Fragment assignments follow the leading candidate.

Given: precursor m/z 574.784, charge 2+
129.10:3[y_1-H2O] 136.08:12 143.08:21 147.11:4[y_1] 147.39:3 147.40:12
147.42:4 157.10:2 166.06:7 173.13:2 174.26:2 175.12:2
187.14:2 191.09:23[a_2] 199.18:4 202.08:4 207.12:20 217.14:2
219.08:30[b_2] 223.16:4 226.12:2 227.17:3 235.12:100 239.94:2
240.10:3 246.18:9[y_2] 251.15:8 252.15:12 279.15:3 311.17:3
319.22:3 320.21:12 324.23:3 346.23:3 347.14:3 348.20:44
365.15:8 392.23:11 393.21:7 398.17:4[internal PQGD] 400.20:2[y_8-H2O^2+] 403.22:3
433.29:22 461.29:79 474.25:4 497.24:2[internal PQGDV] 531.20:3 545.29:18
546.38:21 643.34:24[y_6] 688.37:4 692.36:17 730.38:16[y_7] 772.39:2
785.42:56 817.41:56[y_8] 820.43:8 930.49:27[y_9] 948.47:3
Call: SMISSPQGDVK
Chance of being right: 99%
PTMs: none
Backbone bonds with an ion: 6 of 10

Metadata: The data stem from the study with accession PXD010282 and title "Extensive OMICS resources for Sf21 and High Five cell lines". Species listed for the study: Spodoptera frugiperda and Trichoplusia ni. Recorded for this sample: strain: High Five; material: cells; extract: tryptic peptides, high pH reversed-phase prefractionated; method: MaxQuant Andromeda peak list, HCD FTMS. The proteins underwent trypsin digestion. Multiply charged fragments may be listed at their singly charged m/z, since the data were charge-deconvoluted.